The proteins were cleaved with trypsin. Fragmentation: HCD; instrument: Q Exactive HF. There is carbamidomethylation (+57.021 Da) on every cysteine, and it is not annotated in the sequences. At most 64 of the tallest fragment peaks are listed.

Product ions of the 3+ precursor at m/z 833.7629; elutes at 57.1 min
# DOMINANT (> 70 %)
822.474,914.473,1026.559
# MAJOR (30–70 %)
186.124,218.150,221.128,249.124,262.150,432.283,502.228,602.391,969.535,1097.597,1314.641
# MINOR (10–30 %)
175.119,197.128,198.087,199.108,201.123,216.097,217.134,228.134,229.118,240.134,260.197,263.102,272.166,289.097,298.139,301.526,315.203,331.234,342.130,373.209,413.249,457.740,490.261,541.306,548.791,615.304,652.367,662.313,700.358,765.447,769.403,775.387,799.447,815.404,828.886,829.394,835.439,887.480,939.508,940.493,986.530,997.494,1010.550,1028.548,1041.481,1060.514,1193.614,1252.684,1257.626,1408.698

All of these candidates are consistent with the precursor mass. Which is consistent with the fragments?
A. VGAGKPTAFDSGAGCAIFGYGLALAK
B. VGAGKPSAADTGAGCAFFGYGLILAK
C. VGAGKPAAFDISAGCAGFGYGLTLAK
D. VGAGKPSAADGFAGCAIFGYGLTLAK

C, sequence VGAGKPAAFDISAGCAGFGYGLTLAK.

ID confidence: 99%
Assigned peaks: 1026.559 [y10]; 822.474 [y8]; 914.473 [b10]; 1097.597 [y11]; 432.283 [y4]; 602.391 [y6]; 1314.641 [y13]; 969.535 [y9]; 218.150 [y2]; 186.124 [int. GK]; 502.228 [int. PAAFD]; 240.134 [int. PAA]; 331.234 [y3]; 413.249 [b5]; 201.123 [y2-NH3]; 216.097 [int. SAG]; 263.102 [int. FD]; 765.447 [y7]; 548.791 [b12-H2O^2]; 652.367 [b8]; 1257.626 [y12]; 799.447 [b9]; 228.134 [b3]; 289.097 [int. AGC]; 198.087 [int. SAG-H2O]; 457.740 [b10^2]; 229.118 [int. DI]